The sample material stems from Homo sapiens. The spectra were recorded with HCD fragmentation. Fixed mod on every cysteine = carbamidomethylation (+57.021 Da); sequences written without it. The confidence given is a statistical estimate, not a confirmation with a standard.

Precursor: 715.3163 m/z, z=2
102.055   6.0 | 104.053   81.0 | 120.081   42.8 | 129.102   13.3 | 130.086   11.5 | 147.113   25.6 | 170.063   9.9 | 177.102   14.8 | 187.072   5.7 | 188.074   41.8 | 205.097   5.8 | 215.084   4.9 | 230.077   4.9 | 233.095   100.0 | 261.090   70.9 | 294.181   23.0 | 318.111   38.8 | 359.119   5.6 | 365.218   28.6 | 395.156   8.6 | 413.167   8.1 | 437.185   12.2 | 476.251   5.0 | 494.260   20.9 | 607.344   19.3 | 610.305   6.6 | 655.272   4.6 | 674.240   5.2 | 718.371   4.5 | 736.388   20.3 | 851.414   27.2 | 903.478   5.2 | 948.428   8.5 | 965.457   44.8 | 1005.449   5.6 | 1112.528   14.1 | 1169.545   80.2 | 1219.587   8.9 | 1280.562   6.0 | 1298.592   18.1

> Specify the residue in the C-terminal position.
Lysine, i.e. K.

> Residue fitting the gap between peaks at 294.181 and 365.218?
The residue mass of alanine (A) is 71.037, which matches the gap of 71.037.

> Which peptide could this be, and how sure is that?
  MEGFNDELEAFK | very high, 99%

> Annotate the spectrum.
233.10  a2
104.05  imm(M)
1169.55  y10
261.09  b2
965.46  y8
120.08  imm(F)
318.11  b3
365.22  y3
851.41  y7
147.11  y1
294.18  y2
494.26  y4
736.39  y6
607.34  y5
1298.59  y11
177.10  int GF-CO
1112.53  y9
129.10  y1-H2O
130.09  y1-NH3
948.43  y8-NH3
102.06  imm(E)
205.10  int GF
187.07  int EG
359.12  int NDE
476.25  y4-H2O
230.08  int ND
718.37  y6-H2O

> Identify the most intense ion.
The peak at m/z 233.095 is the ion a2, which here means the first 2 residues (ME), charge 1+, minus CO.

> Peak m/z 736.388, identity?
Peak m/z 736.388 -> y6: the last 6 residues (ELEAFK), charge 1+.

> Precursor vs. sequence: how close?
The m/z calculates to 715.3188, so the error is -3.6 ppm.

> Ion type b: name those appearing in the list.
b2 and b3.